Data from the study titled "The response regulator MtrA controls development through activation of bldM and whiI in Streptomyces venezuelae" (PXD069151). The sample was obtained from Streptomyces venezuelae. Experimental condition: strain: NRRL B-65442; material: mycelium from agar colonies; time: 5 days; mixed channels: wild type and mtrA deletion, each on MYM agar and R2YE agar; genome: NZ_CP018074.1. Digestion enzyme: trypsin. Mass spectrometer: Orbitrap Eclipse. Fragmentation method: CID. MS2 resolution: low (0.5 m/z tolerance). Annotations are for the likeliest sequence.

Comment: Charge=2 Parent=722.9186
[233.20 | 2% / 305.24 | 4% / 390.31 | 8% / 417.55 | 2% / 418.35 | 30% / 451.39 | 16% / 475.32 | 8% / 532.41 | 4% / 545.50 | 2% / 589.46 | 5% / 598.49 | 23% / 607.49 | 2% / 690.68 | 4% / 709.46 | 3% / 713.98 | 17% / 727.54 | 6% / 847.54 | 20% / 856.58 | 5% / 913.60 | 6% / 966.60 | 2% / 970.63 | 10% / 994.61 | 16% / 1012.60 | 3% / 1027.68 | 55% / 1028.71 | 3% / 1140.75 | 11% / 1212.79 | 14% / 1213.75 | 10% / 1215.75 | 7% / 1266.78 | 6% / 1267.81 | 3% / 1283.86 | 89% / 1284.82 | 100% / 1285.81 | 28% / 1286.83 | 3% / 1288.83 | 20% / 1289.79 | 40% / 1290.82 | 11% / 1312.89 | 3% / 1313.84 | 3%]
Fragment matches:
y1 +K[+304.2071]	451.39
y2 +F	598.49
y3 +E	727.54
y4 +E	856.58
y5 +G	913.60
y6 +G	970.63
y7 +G	1027.68
b1 +[+304.2071]-L	418.35
b2 +G	475.32
b3 +G	532.41
b4 +G	589.46
b6 +EE	847.54
b7 +F	994.61
y3-H2O	709.46
a1	390.31
a7	966.60
parent-H2O(2+)	713.98
y7 M+1	1028.71
Proposed peptide: [+304.2071]-LGGGEEFK[+304.2071] [firm]
Mass error: +0.5 ppm | From protein: L-glutamate gamma-semialdehyde dehydrogenase (pruA, A0A5P2APZ4) | Position in protein: 52-59 | Observed mass: 1443.823 Da | Stretches of unproven order: none